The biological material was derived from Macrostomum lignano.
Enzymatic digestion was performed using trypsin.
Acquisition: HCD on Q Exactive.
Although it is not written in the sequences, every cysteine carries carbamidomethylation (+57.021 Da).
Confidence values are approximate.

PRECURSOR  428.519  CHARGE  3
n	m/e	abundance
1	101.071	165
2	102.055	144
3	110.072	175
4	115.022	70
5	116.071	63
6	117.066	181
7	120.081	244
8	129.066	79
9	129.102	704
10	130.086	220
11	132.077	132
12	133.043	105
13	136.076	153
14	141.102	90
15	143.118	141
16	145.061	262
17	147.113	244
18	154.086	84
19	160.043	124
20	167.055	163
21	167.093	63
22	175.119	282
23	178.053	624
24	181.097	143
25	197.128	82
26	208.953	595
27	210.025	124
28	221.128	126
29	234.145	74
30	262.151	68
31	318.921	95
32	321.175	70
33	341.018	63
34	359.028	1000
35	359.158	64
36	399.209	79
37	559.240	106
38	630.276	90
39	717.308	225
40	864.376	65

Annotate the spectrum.
175.119  y1 +R
262.151  y2 +S
399.209  y3 +H
559.240  y4 +C
630.276  y5 +A
717.308  y6 +S
359.158  y6^2
864.376  y7 +F
145.061  b2 +SG
117.066  a2
110.072  immonium H
120.081  immonium F
133.043  immonium C(cam)

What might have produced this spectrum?
SGSSTFSACHSR, probability 0.99